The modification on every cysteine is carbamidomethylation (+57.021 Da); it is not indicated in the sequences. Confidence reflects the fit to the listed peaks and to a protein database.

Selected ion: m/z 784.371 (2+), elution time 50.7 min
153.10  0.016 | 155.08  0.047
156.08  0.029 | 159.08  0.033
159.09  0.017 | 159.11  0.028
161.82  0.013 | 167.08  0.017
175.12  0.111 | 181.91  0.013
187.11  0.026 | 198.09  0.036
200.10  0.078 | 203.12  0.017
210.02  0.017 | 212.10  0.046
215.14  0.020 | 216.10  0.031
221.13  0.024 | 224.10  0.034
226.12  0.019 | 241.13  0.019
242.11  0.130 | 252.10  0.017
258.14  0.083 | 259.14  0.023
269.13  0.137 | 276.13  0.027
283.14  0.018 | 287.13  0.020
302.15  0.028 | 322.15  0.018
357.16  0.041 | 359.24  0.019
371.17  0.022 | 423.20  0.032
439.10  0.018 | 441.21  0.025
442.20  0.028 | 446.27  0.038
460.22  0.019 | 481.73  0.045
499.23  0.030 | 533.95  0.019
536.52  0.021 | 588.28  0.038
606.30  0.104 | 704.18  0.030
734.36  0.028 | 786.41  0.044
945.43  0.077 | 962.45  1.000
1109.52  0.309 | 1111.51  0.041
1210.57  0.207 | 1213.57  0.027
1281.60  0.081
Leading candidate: AGASATFPMQCSALR
Reliability: confident
Modified residues: only the fixed ones
Formula: C65H106N20O21S2
Precursor neutral mass: 1566.727 Da
Order not shown by the fragments: A1-A3, P8-M9, A13-L14
Fragment assignments:
153.10  0.016 <unknown> | 155.08  0.047 <unknown>
156.08  0.029 <unknown> | 159.08  0.033 <AS internal>
159.09  0.017 <unknown> | 159.11  0.028 <unknown>
161.82  0.013 <unknown> | 167.08  0.017 <unknown>
175.12  0.111 <y1> | 181.91  0.013 <unknown>
187.11  0.026 <unknown> | 198.09  0.036 <GAS-H2O internal>
200.10  0.078 <b3> | 203.12  0.017 <unknown>
210.02  0.017 <unknown> | 212.10  0.046 <unknown>
215.14  0.020 <unknown> | 216.10  0.031 <GAS internal>
221.13  0.024 <unknown> | 224.10  0.034 <unknown>
226.12  0.019 <unknown> | 241.13  0.019 <unknown>
242.11  0.130 <unknown> | 252.10  0.017 <unknown>
258.14  0.083 <unknown> | 259.14  0.023 <a4>
269.13  0.137 <b4-H2O> | 276.13  0.027 <unknown>
283.14  0.018 <unknown> | 287.13  0.020 <b4>
302.15  0.028 <unknown> | 322.15  0.018 <unknown>
357.16  0.041 <PMQ internal> | 359.24  0.019 <y3>
371.17  0.022 <unknown> | 423.20  0.032 <unknown>
439.10  0.018 <unknown> | 441.21  0.025 <b6-H2O>
442.20  0.028 <unknown> | 446.27  0.038 <y4>
460.22  0.019 <unknown> | 481.73  0.045 <y8^2>
499.23  0.030 <unknown> | 533.95  0.019 <unknown>
536.52  0.021 <unknown> | 588.28  0.038 <b7-H2O>
606.30  0.104 <b7> | 704.18  0.030 <unknown>
734.36  0.028 <y6> | 786.41  0.044 <unknown>
945.43  0.077 <b10-NH3> | 962.45  1.000 <b10>
1109.52  0.309 <y9> | 1111.51  0.041 <unknown>
1210.57  0.207 <y10> | 1213.57  0.027 <unknown>
1281.60  0.081 <y11>

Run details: The specimen is from Homo sapiens. Proteogenomic study of the HEK-293 human cell line that searched shotgun proteome data against a customised database built from exome data to find coding genomic variants at the proteome level. The runs are HEK-293 lysate digests, mostly a fractionated series with repeat injections, plus a few unfractionated runs. Sample conditions: strain: HEK-293; material: cells; method: Q Exactive shotgun LC-MS/MS. Dissociation method: HCD.